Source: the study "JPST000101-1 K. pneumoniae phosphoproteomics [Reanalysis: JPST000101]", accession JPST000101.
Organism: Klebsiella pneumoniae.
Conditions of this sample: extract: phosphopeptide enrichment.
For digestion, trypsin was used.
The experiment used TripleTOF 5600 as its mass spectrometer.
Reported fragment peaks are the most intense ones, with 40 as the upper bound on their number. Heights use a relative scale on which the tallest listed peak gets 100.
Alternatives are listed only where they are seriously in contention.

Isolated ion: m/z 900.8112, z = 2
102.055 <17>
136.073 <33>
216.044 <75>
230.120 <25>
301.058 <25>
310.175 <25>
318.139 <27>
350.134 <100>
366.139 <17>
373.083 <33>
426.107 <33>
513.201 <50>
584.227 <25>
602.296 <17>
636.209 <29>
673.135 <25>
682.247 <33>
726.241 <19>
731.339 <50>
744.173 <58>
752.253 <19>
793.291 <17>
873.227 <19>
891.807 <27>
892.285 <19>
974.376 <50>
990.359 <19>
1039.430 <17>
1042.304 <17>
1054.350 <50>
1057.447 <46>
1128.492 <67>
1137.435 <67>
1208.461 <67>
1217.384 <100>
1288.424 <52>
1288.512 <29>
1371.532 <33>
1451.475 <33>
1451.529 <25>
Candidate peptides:
#1 Y(ph)GEY(ph)AYYEYEYK (prob. 0.35)
#2 YGEYAY(ph)YEY(ph)EYK (prob. 0.30)
#3 YGEYAYY(ph)EY(ph)EYK (prob. 0.15)
#4 YGEYAY(ph)Y(ph)EYEYK (prob. 0.15)
The peaks do not settle the modification site.
Neutral mass: 1799.608 Da
Assigned peaks (top candidate):
immonium E 102.055
a1 216.044
b2 301.058
y2 310.175
b4 673.135
y5 731.339
b5 744.173
prec-18(2+) 891.807
prec-17(2+) 892.285
y7-18 1039.430
y7 1057.447
y8 1128.492
y9 1371.532